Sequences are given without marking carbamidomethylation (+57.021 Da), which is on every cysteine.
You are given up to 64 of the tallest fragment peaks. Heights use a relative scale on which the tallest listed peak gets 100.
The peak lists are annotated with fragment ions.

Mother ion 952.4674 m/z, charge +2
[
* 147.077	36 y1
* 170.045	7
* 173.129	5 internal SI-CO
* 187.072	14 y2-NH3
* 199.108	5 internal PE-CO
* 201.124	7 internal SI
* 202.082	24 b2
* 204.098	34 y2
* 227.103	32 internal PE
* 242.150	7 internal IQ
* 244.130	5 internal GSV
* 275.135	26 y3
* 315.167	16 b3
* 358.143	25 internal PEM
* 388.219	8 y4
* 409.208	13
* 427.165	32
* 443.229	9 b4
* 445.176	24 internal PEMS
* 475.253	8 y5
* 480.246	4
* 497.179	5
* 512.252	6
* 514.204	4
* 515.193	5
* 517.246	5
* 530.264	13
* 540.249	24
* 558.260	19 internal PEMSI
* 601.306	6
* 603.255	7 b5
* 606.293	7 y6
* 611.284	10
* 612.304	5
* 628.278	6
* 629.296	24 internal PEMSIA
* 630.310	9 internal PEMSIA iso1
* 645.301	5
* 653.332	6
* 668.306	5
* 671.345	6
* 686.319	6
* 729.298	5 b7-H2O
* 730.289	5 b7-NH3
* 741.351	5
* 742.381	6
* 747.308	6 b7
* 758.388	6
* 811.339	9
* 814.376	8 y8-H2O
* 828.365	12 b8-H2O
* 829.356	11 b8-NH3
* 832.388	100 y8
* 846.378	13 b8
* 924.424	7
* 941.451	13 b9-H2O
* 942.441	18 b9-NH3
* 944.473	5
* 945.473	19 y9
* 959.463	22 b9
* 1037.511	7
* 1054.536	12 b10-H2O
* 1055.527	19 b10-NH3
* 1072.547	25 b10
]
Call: SNIQCGSVLLPEMSIAGQ (0.99)
Modified residues: only the fixed ones; Elemental formula: C79H134N22O28S2; Mass error: +1.2 ppm; Matched intensity: 75%; Cleavages seen: 14 of 17; Organism: Photorhabdus laumondii

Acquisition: Sample from Photorhabdus laumondii. Protease: trypsin. MS used: Q Exactive.